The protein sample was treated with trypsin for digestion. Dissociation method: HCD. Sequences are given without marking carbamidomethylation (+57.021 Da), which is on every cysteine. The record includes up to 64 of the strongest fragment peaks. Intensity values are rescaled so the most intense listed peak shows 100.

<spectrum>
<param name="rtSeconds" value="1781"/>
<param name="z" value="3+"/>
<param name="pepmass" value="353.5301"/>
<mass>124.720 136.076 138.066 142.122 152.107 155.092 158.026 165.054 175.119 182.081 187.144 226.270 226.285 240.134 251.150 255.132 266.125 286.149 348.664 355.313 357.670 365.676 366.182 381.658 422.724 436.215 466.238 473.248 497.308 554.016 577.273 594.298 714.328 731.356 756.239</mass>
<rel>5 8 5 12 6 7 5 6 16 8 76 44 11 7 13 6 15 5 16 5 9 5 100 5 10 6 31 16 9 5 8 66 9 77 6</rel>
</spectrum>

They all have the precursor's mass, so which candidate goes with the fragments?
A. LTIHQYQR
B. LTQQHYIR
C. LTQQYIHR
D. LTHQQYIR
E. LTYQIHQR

Best fit: A
Matched b and y ions stand at 7 for A, 3 for B, 3 for C, 3 for D and 3 for E.

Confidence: very strong
Matched peaks: imm(Y) 136.076 | y1 175.119 | a2 187.144 | int(IH) 251.150 | int(HQ) 266.125 | y2-NH3 286.149 | y5-NH3++ 357.670 | y5++ 366.182 | y6++ 422.724 | y3 466.238 | y7++ 473.248 | y4-NH3 577.273 | y4 594.298 | y5-NH3 714.328 | y5 731.356